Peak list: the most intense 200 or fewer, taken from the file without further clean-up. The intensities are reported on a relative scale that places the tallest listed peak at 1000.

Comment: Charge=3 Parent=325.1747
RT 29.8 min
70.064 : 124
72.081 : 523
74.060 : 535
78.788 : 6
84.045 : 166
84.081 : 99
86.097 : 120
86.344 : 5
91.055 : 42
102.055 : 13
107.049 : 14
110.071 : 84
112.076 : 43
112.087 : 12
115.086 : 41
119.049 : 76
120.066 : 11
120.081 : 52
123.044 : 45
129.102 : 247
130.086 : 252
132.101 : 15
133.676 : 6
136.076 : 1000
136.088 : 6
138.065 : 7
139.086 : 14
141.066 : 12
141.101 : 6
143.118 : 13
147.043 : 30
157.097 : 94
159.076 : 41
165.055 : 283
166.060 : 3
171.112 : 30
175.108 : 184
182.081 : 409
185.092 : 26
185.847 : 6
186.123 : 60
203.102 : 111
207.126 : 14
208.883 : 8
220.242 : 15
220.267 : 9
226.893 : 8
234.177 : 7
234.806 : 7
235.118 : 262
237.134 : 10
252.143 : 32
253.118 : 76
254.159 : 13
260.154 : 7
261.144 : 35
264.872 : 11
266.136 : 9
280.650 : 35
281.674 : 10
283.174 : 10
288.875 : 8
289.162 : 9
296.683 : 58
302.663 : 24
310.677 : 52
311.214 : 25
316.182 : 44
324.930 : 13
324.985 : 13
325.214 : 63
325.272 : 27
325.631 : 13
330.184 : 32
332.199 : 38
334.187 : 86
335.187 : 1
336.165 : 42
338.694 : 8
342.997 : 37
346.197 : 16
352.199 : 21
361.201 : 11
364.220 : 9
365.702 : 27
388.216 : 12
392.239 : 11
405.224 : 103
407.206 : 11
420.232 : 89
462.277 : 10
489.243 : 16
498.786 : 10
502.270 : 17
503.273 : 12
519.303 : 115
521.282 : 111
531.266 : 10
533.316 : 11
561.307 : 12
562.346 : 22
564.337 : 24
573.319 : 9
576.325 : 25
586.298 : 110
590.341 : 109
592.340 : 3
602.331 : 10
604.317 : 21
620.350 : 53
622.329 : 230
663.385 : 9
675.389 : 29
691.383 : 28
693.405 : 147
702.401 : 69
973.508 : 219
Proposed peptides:
- TTGKPHVAY | 99%
Mods: none
Molecular formula: C44H68N12O13
Calculated monoisotopic mass: 972.5029 Da
Precursor mass error: -0.6 ppm
Explained intensity: 59%
Bonds covered: 6 of 8
From protein: Tyrosine--tRNA ligase, cytoplasmic (YARS1, P54577)
Protein's organism: Homo sapiens
Precursor neutral mass: 972.502 Da
Assigned peaks: 136.076 imm(Y), 74.060 a1, 72.081 imm(V), 182.081 y1, 235.118 PH internal, 622.329 b6, 973.508 precursor, 175.108 a2, 70.064 imm(P), 203.102 b2, 586.298 y5, 405.224 PHVA internal, 84.081 imm(K-NH3), 420.232 GKPH internal, 334.187 PHV internal, 110.071 imm(H), 253.118 y2, 186.123 GK internal, 159.076 TG internal, 171.112 VA internal, 185.092 b2-H2O, 302.663 b6-H2O^2, 352.199 b7-H2O^2, 604.317 b6-H2O, 489.243 y4, 143.118 VA-CO internal, 388.216 b4, 141.066 TG-H2O internal, 361.201 b7^2, 283.174 GKP internal, 462.277 KPHV internal, 237.134 HV internal

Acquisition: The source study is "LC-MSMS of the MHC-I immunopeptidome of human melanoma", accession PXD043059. Sample from Homo sapiens. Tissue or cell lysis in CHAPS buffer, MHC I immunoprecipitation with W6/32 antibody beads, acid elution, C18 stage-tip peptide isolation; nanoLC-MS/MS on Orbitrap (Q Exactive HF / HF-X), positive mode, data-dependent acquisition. Sample details: extract: MHC class I immunoprecipitated peptides. No digest: the peptides were measured without adding a protease.